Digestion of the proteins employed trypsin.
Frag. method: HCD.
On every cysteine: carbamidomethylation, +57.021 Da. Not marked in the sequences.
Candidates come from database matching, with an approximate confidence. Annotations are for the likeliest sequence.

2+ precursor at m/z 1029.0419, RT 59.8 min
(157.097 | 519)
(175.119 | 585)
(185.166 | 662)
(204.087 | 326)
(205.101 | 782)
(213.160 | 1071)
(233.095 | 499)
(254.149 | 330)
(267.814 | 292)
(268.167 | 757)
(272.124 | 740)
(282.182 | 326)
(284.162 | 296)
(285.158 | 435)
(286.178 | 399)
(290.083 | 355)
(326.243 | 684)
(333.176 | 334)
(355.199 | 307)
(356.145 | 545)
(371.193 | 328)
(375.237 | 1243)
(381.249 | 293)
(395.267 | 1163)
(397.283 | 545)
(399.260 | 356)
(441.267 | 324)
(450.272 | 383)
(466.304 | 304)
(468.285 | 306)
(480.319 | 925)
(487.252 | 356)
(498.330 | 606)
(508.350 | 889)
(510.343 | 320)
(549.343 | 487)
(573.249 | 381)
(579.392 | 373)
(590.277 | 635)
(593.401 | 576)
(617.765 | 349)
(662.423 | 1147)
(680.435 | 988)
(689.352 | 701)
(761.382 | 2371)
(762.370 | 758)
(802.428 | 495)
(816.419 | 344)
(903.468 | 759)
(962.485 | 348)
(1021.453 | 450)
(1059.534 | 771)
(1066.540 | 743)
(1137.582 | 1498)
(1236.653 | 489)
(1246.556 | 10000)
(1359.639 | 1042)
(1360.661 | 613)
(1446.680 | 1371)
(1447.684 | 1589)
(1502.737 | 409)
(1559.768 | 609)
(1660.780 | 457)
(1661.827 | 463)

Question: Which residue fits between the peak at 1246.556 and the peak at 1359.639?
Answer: A gap of 113.083 fits leucine or isoleucine (L/I), residue mass 113.084.

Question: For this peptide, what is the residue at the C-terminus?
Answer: Arginine [R].

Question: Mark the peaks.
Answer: 1246.556 is y(12); 761.382 is y(7); 1447.684 is y(14) isotope; 1446.680 is y(14); 375.237 is y(3); 213.160 is b(2); 1359.639 is y(13); 680.435 is b(7)-H2O; 480.319 is b(5)-H2O; 268.167 is int(LAT-H2O); 272.124 is int(SPS); 326.243 is b(3); 185.166 is a(2); 1559.768 is y(15); 498.330 is b(5); 175.119 is y(1); 593.401 is b(6)-H2O; 397.283 is b(4); 286.178 is int(LAT); 399.260 is int(LLAT)

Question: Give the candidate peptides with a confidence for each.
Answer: VLLATLSIPEGSDSPSDLSR
Certainty: secure
Further peaks fit a co-eluting peptide: TMEGDCEVAYTIVQEGEK/2 at m/z 1029.96, with 233.095 is b(2); 333.176 is y(3); 590.277 is y(5); 689.352 is y(6); 802.428 is y(7); 1066.540 is y(9); 1137.582 is y(10); 1236.653 is y(11)